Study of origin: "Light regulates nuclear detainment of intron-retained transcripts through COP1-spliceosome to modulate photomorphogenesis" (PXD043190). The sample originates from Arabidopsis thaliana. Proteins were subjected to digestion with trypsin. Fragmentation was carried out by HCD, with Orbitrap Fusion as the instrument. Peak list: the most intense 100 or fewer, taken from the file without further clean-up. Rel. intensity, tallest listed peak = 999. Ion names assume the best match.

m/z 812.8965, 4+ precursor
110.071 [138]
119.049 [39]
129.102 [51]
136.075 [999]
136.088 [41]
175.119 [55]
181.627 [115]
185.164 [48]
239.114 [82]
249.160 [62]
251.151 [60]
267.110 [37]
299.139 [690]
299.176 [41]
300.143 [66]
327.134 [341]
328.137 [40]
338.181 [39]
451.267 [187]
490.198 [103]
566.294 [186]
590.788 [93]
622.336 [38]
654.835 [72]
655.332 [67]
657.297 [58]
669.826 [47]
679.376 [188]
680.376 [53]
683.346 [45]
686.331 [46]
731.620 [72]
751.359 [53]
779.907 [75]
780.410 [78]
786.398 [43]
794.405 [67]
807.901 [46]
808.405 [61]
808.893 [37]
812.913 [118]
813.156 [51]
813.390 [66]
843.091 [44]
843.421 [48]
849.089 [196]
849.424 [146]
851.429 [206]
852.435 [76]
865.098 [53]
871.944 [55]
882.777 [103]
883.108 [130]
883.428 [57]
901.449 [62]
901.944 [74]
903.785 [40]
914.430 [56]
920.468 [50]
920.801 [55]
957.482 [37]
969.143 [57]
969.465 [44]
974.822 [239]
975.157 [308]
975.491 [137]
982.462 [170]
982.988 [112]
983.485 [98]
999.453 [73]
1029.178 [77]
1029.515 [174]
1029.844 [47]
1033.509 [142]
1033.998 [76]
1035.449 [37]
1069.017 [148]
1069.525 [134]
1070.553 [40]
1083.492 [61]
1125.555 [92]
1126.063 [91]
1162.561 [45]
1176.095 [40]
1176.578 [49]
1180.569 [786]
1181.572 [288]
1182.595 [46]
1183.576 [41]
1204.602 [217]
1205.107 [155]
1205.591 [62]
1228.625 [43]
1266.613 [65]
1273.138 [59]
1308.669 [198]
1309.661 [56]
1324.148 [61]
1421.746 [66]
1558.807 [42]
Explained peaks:
ion	m/z
y1 +R	175.12
y2 +Y	338.18
y3 +L	451.27
y4 +D	566.29
y5 +I	679.38
y6 +D	794.41
y7 +G	851.43
y8 +M	982.46
y10 +PT	1180.57
y10^2+	590.79
y11 +K	1308.67
y11^2+	654.84
y12 +L	1421.75
y13 +H	1558.81
y13^2+	779.91
y15^2+ +NE	901.45
y16^2+ +Y	982.99
y17^2+ +T	1033.51
y18^2+ +A	1069.02
y19^2+ +I	1125.56
y20^2+ +T	1176.10
y21^2+ +G	1204.60
y22^2+ +H	1273.14
y22^3+	849.09
y23^3+ +T	882.78
y24^3+ +I	920.47
y25^3+ +Y	974.82
y26^3+ +Y	1029.18
b2 +YY	327.13
b3 +Y	490.20
b8	999.45
b10 +IA	1183.58
b15^2+	914.43
y10-H2O	1162.56
b11-H2O	1266.61
a2	299.14
prec-H2O^4+	808.41
internal TH	239.11
internal HL	251.15
internal EH	267.11
imm(H)	110.07
imm(Y)	136.08
a2 M+1	300.14
b2 M+1	328.14
y11^2+ M+1	655.33
y5 M+1	680.38
y13^2+ M+1	780.41
y22^3+ M+1	849.42
y7 M+1	852.44
y23^3+ M+1	883.11
y15^2+ M+1	901.94
y24^3+ M+1	920.80
y25^3+ M+1	975.16
y25^3+ M+2	975.49
y16^2+ M+1	983.49
y26^3+ M+1	1029.52
y26^3+ M+2	1029.84
y18^2+ M+1	1069.53
y19^2+ M+1	1126.06
y10 M+1	1181.57
y21^2+ M+1	1205.11
y11 M+1	1309.66
Shortlist: {"YYYITHGTIATYNEHLKPTMGDIDLYR": 0.99}
Theoretical neutral mass: 3247.5648 Da
Error: -2.4 ppm
Explained intensity: 82%
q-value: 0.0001
Neutral mass: 3247.557 Da
Order not fixed by the main ion series: N13-E14, P18-T19